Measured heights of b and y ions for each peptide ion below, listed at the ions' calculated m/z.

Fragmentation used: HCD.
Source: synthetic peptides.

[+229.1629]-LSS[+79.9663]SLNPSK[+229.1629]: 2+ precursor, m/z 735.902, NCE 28
```text
'1128.550' '4.0' y_8
'1041.518' '3.0' y_7
'911.444' '31.0' b_6
'874.520' '32.0' y_6
'797.401' '7.0' b_5
'787.488' '11.0' y_5
'674.403' '35.0' y_4
'597.285' '3.0' b_3
'560.361' '100.0' y_3
'463.308' '5.0' y_2
'430.286' '22.0' b_2
'376.276' '27.0' y_1
'343.254' '46.0' b_1
```

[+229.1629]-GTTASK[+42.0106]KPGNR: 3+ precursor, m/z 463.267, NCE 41
```text
'817.462' '7.0' b_6
'647.356' '17.0' b_5
'571.331' '17.0' y_5
'560.324' '30.0' b_4
'489.287' '28.0' b_3
'443.236' '100.0' y_4
'388.239' '9.0' b_2
'346.183' '7.0' y_3
'222.122' '4.0' y_4++
'175.119' '22.0' y_1
```

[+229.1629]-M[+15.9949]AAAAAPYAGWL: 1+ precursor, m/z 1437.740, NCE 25
```text
'1306.645' '20.0' b_11
'1120.566' '11.0' b_10
'1063.544' '19.0' b_9
'1061.542' '2.0' y_11
'992.507' '12.0' b_8
'990.504' '1.0' y_10
'919.467' '1.0' y_9
'848.430' '1.0' y_8
'829.444' '2.0' b_7
'777.393' '8.0' y_7
'732.391' '100.0' b_6
'706.356' '25.0' y_6
'661.354' '31.0' b_5
'590.317' '16.0' b_4
'519.280' '10.0' b_3
'448.243' '5.0' b_2
'446.240' '1.0' y_4
'377.206' '4.0' b_1
```

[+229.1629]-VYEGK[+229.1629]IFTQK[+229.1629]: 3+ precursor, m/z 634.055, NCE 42
```text
'1035.624' '5.0' b_5
'865.534' '33.0' y_5
'786.464' '34.0' y_9++
'762.945' '5.0' b_9++
'752.450' '58.0' y_4
'704.932' '11.0' y_8++
'698.916' '9.0' b_8++
'678.366' '9.0' b_4
'648.392' '14.0' b_7++
'640.411' '30.0' y_7++
'621.345' '40.0' b_3
'611.900' '4.0' y_6++
'605.382' '56.0' y_3
'574.858' '22.0' b_6++
'518.316' '45.0' b_5++
'504.334' '50.0' y_2
'492.302' '41.0' b_2
'376.276' '93.0' y_1
'329.239' '100.0' b_1
```

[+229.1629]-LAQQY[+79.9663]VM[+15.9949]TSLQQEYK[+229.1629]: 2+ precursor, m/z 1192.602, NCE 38
```text
'1372.698' '3.0' y_9
'1225.663' '19.0' y_8
'1159.542' '4.0' b_7
'1124.615' '47.0' y_7
'1037.583' '25.0' y_6
'1012.507' '32.0' b_6
'924.499' '33.0' y_5
'913.438' '48.0' b_5
'796.440' '42.0' y_4
'670.409' '62.0' b_4
'668.382' '38.0' y_3
'542.350' '79.0' b_3
'539.339' '83.0' y_2
'414.291' '96.0' b_2
'376.276' '94.0' y_1
'343.254' '100.0' b_1
```

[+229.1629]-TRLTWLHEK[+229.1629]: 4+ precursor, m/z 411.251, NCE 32
```text
'1000.614' '4.0' b_6
'887.530' '8.0' b_5
'755.461' '1.0' y_4
'701.451' '2.0' b_4
'642.377' '14.0' y_3
'633.861' '2.0' b_8++
'578.340' '1.0' y_7++
'569.340' '17.0' b_7++
'521.798' '3.0' y_6++
'505.318' '94.0' y_2
'500.811' '100.0' b_6++
'487.319' '43.0' b_2
'471.274' '3.0' y_5++
'444.269' '52.0' b_5++
'422.910' '7.0' b_8+++
'385.896' '2.0' y_7+++
'379.896' '12.0' b_7+++
'378.234' '4.0' y_4++
'376.276' '66.0' y_1
'351.229' '8.0' b_4++
'321.692' '25.0' y_3++
'244.163' '13.0' b_2++
```

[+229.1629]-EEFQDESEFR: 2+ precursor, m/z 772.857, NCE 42
```text
'1223.526' '3.0' b_8
'1186.501' '6.0' y_9
'1094.484' '4.0' b_7
'1057.458' '8.0' y_8
'1007.452' '12.0' b_6
'910.390' '4.0' y_7
'878.409' '45.0' b_5
'782.332' '8.0' y_6
'763.382' '17.0' b_4
'667.305' '50.0' y_5
'635.324' '34.0' b_3
'538.262' '33.0' y_4
'488.255' '78.0' b_2
'451.230' '6.0' y_3
'359.213' '52.0' b_1
'322.187' '100.0' y_2
'175.119' '78.0' y_1
```

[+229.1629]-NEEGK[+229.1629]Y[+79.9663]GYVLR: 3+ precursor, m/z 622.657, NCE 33
```text
'850.386' '4.0' y_6
'846.426' '62.0' b_10++
'789.884' '72.0' b_9++
'761.879' '7.0' y_10++
'740.350' '57.0' b_8++
'697.358' '11.0' y_9++
'659.320' '16.0' b_4
'658.818' '28.0' b_7++
'632.836' '59.0' y_8++
'630.307' '9.0' b_6++
'604.326' '5.0' y_7++
'602.298' '33.0' b_3
'550.335' '4.0' y_4
'508.792' '12.0' b_5++
'473.256' '28.0' b_2
'387.271' '7.0' y_3
'344.213' '17.0' b_1
'288.203' '30.0' y_2
'175.119' '100.0' y_1
```

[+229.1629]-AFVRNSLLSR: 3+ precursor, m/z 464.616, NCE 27
```text
'689.394' '33.3' y_6
'609.364' '100.0' b_9++
'575.351' '33.3' y_5
'565.848' '100.0' b_8++
'547.344' '33.3' b_3
'509.306' '66.7' b_7++
'488.319' '33.3' y_4
'448.276' '66.7' b_2
'409.248' '33.3' b_5++
'375.235' '66.7' y_3
'352.226' '100.0' b_4++
'175.119' '100.0' y_1
```

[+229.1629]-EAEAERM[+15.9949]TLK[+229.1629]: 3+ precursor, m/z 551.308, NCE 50
```text
'915.473' '1.0' b_6
'759.372' '33.0' b_5
'630.330' '53.0' b_4
'590.407' '22.0' y_3
'559.292' '100.0' b_3
'489.360' '77.0' y_2
'458.240' '7.0' b_6++
'430.250' '38.0' b_2
'376.276' '62.0' y_1
'359.213' '52.0' b_1
```

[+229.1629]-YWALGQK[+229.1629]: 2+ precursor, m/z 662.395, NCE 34
```text
'948.514' '23.0' b_6
'931.556' '73.0' y_6
'820.456' '15.0' b_5
'763.434' '46.0' b_4
'745.477' '62.0' y_5
'674.440' '60.0' y_4
'650.350' '75.0' b_3
'579.313' '61.0' b_2
'561.356' '93.0' y_3
'504.334' '14.0' y_2
'393.234' '100.0' b_1
'376.276' '43.0' y_1
```

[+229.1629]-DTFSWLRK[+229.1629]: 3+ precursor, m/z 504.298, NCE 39
```text
'918.572' '3.0' y_5
'866.425' '22.0' b_5
'680.345' '93.0' b_4
'593.313' '46.0' b_3
'583.848' '97.0' y_7++
'568.309' '19.0' b_7++
'533.324' '14.0' y_6++
'532.377' '3.0' y_2
'459.790' '10.0' y_5++
'446.245' '50.0' b_2
'416.274' '7.0' y_4++
'376.276' '100.0' y_1
'345.197' '45.0' b_1
'323.234' '7.0' y_3++
'266.692' '6.0' y_2++
```

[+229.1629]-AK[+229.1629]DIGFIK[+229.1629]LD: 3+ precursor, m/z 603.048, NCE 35
```text
'1203.750' '3.0' b_7
'1149.672' '1.0' y_8
'1090.666' '2.0' b_6
'1034.645' '13.0' y_7
'943.598' '1.0' b_5
'921.561' '12.0' y_6
'864.539' '4.0' y_5
'773.492' '5.0' b_3
'753.968' '5.0' y_9++
'717.471' '7.0' y_4
'604.387' '14.0' y_3
'602.379' '20.0' b_7++
'545.837' '19.0' b_6++
'472.302' '10.0' b_5++
'443.792' '14.0' b_4++
'387.250' '100.0' b_3++
'329.736' '4.0' b_2++
'301.207' '3.0' b_1
```

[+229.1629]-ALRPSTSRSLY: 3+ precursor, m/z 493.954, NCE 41
```text
'942.557' '6.0' b_7
'910.463' '97.0' y_8
'813.410' '49.0' y_7
'726.378' '33.0' y_6
'625.330' '26.0' y_5
'590.328' '9.0' y_10++
'549.833' '5.0' b_8++
'538.298' '7.0' y_4
'533.786' '3.0' y_9++
'471.782' '22.0' b_7++
'455.735' '6.0' y_8++
'428.266' '13.0' b_6++
'414.291' '70.0' b_2
'377.742' '4.0' b_5++
'334.226' '4.0' b_4++
'301.207' '100.0' b_1
'295.165' '7.0' y_2
'285.700' '39.0' b_3++
'182.081' '38.0' y_1
```